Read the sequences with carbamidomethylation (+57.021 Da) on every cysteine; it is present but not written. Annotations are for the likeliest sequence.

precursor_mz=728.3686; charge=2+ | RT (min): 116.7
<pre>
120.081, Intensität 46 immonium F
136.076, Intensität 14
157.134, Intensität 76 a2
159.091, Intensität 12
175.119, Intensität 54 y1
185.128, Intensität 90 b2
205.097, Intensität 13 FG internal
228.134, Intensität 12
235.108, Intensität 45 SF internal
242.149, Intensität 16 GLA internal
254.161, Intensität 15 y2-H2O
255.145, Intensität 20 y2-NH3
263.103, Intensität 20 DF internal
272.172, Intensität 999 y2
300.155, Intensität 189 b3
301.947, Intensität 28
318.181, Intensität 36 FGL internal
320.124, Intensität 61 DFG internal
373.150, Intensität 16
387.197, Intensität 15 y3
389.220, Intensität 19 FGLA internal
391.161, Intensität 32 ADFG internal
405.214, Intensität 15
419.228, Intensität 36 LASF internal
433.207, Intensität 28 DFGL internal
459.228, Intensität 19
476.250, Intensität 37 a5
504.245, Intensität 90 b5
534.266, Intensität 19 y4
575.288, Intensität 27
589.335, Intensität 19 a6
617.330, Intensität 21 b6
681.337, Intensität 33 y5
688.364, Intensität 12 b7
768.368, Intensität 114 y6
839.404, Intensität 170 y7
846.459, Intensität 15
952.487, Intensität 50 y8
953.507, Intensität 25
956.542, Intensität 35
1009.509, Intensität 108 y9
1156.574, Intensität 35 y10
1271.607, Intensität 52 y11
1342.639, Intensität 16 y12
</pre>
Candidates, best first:
1) IADFGLASFFDPR 99%
Modified residues: none; Calculated monoisotopic mass: 1454.7194 Da; Cleavages seen: 12 of 12; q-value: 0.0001; Observed mass: 1454.723 Da; Residues whose order the peaks leave open: none

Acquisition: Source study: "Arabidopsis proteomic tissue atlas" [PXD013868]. Taxon: Arabidopsis thaliana. Conditions of this sample: strain: Columbia-0; genotype: wild type. Protein digestion was performed with trypsin. Mass spectrometer: Q Exactive HF. Fragmentation method: HCD.